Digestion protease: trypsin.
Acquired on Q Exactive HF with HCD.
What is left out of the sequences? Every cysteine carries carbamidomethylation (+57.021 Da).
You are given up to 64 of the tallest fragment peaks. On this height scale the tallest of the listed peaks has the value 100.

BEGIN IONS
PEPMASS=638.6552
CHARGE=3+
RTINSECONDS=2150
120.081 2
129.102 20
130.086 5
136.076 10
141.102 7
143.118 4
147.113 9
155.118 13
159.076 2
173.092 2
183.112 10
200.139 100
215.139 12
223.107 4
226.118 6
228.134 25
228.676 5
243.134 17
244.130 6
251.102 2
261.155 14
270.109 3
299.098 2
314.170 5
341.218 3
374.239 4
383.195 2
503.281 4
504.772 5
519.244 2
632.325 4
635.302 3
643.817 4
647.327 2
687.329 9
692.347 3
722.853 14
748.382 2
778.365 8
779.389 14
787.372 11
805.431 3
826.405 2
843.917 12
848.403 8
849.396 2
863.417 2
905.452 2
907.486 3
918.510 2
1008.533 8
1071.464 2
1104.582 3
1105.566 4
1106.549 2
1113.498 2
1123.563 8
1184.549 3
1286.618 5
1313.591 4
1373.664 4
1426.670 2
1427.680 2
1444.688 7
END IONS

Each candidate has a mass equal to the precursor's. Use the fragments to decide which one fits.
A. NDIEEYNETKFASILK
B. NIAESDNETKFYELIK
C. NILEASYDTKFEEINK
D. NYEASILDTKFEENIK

C, peptide NILEASYDTKFEEINK. Match counts for b and y ions: 1 for A, 3 for B, 20 for C and 9 for D.

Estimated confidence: near certain
Assigned peaks: 200.139 a2 | 228.134 b2 | 129.102 y1-18 | 243.134 internal-LE | 261.155 y2 | 779.389 y6 | 722.853 y12^2+ | 843.917 y14^2+ | 215.139 internal-LE-28 | 787.372 y13^2+ | 136.076 Y immonium | 687.329 y11^2+ | 147.113 y1 | 1008.533 y8 | 1123.563 y9 | 778.365 y13-18^2+ | 1444.688 y12 | 244.130 y2-17 | 130.086 y1-17 | 1286.618 y10 | 504.772 y8^2+ | 314.170 internal-LEA | 503.281 y4 | 643.817 y10^2+ | 223.107 internal-SY-28 | 632.325 y5 | 1373.664 y11 | 374.239 y3 | 907.486 y7 | 341.218 b3 | 635.302 y10-17^2+ | 120.081 F immonium | 159.076 internal-AS | 251.102 internal-SY | 1427.680 y12-17 | 1426.670 y12-18 | 519.244 internal-FEEI